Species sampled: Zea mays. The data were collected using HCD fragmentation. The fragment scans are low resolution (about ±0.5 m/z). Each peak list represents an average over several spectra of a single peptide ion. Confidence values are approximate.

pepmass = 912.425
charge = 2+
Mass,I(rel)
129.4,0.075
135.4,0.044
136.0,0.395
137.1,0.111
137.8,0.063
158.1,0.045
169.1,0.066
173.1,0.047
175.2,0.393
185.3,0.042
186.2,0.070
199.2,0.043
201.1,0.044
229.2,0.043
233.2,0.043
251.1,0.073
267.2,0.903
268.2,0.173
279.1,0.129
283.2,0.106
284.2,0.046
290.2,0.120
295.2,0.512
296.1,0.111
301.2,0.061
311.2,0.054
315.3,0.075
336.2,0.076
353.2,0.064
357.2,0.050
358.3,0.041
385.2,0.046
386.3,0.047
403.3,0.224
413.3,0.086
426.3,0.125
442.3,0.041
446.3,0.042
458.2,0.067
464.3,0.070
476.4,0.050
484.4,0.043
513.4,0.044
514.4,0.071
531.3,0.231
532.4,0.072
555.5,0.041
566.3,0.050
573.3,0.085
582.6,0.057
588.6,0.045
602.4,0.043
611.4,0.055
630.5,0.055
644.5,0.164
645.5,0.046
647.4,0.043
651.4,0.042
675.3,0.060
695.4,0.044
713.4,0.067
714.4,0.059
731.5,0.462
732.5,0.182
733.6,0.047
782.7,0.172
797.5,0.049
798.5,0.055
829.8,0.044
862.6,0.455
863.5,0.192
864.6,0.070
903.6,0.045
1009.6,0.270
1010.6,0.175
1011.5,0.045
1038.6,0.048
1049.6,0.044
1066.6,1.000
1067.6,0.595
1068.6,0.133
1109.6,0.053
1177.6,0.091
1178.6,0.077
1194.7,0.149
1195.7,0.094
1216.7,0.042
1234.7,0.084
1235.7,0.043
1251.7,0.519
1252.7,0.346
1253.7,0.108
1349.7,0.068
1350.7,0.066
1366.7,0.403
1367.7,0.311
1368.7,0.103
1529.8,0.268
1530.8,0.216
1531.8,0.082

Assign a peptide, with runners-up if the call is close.
1. FFYDGQGFMSLQLDR [99%]

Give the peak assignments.
y9 1066.6 | a2 267.2 | y9 isotope 1067.6 | y11 1251.7 | b2 295.2 | y6 731.5 | y7 862.6 | y12 1366.7 | Y immonium 136.0 | y1 175.2 | y11 isotope 1252.7 | y12 isotope 1367.7 | y8 1009.6 | y13 1529.8 | y4 531.3 | y3 403.3 | y13 isotope 1530.8 | y7 isotope 863.5 | y6 isotope 732.5 | y8 isotope 1010.6 | y5 644.5 | y10 1194.7 | y2 290.2 | y10 isotope 1195.7 | y10-NH3 1177.6 | b4 573.3 | y11-NH3 1234.7 | y10-NH3 isotope 1178.6 | y4 isotope 532.4 | y4-NH3 514.4 | y12-NH3 1349.7 | y6-H2O 713.4 | b3 458.2 | y12-NH3 isotope 1350.7 | b7-H2O 797.5 | y3-NH3 386.3 | y3-H2O 385.2 | y5 isotope 645.5 | y1-NH3 158.1 | precursor-H2O++ 903.6 | y4-H2O 513.4 | y9-NH3 1049.6 | y11-NH3 isotope 1235.7 | a5 602.4